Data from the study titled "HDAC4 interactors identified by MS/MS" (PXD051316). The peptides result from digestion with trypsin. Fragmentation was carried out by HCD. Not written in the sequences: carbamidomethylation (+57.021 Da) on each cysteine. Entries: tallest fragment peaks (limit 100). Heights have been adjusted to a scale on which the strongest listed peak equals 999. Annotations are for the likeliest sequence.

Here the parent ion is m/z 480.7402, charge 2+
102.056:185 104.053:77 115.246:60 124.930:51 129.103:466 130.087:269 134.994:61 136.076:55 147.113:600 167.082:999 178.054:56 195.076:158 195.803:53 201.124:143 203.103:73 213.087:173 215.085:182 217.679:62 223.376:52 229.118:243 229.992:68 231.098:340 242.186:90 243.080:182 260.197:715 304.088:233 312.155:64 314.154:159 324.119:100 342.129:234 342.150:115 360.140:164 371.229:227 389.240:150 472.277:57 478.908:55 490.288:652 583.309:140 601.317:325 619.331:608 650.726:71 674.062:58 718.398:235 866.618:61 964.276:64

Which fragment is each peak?
y2 260.197
y4 490.288
y5 619.331
y1 147.113
y1-H2O 129.103
int(ET) 231.098
y5-H2O 601.317
y1-NH3 130.087
int(VE) 229.118
y6 718.398
int(ETE-H2O) 342.129
y3-H2O 371.229
immonium E 102.056
b2 243.080
a2 215.085
int(ET-H2O) 213.087
int(ETE) 360.140
a3 314.154
y3 389.240
int(VE-CO) 201.124
b3 342.150
y2-H2O 242.186
immonium M 104.053
int(ET-CO) 203.103
y4-H2O 472.277

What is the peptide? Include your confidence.
[Gln->pyro-Glu]-QMVETELK (confidence 99%)

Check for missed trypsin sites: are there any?
It has none.

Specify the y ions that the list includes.
y1, y2, y3, y4, y5 and y6.

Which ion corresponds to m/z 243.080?
The ion b2 gives the peak at m/z 243.080; it corresponds to the first 2 residues (QM), charge 1+.